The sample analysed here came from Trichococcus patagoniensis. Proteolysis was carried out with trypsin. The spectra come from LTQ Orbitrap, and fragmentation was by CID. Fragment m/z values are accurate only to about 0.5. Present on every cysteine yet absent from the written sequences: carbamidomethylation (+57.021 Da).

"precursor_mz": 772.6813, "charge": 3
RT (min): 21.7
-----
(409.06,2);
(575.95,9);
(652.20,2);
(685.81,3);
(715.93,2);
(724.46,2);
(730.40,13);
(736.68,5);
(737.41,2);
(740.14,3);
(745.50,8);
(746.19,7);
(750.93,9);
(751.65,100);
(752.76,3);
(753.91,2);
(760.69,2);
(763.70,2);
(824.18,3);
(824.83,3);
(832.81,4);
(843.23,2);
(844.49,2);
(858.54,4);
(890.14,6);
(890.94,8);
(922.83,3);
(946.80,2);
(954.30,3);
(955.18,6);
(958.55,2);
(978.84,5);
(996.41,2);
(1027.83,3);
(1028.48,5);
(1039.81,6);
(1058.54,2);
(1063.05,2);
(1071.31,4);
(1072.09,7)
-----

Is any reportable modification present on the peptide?
Yes, oxidation on M1 and oxidation on M12.

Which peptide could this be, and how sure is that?
  M[+15.9949]NFKDQGITDEM[+15.9949]LERDADR - 99%

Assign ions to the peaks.
mz,ion
409.06,b3
575.95,y9(2+)
652.20,b5
832.81,y14(2+)

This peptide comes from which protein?
Aldehyde-alcohol dehydrogenase (C8U37_1337, A0A2T5I843), residues 816 to 834.

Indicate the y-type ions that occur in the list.
y9 and y14.

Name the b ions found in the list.
b3 and b5.